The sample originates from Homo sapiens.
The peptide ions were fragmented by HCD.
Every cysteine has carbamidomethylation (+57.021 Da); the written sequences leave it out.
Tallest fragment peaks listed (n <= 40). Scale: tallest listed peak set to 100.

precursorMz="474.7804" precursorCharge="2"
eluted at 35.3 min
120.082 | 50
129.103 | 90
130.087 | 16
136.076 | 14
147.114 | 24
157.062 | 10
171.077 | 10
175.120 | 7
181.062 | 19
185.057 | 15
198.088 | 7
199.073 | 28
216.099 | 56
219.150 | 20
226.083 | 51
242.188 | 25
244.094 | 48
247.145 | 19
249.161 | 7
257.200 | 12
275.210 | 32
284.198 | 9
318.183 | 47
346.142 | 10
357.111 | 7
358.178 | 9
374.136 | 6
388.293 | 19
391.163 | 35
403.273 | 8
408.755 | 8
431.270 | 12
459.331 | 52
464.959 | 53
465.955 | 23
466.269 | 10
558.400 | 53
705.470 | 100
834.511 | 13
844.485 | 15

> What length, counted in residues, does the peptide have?
Number of residues: 8.

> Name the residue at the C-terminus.
Lysine (K).

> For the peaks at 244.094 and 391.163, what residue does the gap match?
Peak-to-peak difference 147.069; matches phenylalanine (F), residue mass 147.068.

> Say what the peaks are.
y1 (147.11); y2 (275.21); y3 (388.29); y4 (459.33); y5 (558.40); y6 (705.47); y7 (834.51); b2 (244.09); b3 (391.16); y1-H2O (129.10); y1-NH3 (130.09); y2-H2O (257.20); y7-H2O²⁺ (408.76); b2-H2O (226.08); b3-NH3 (374.14); a2 (216.10); p-NH3²⁺ (466.27); internal-FV-CO (219.15); internal-LK (242.19); internal-FV (247.15); internal-VAL (284.20); internal-FVA (318.18); internal-FVAL (431.27); F immonium (120.08)

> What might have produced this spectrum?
{"NEFVALKK": "confident"}

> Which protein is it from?
Keratin, type II cytoskeletal 75 (KRT75, O95678), residues 251 to 258 (other genes whose proteins hold it: 6).

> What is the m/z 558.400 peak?
At m/z 558.400 the ion is y5, which denotes the last 5 residues (VALKK), charge 1+.

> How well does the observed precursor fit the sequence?
The mass error is +2.3 ppm, as the calculated m/z is 474.7793.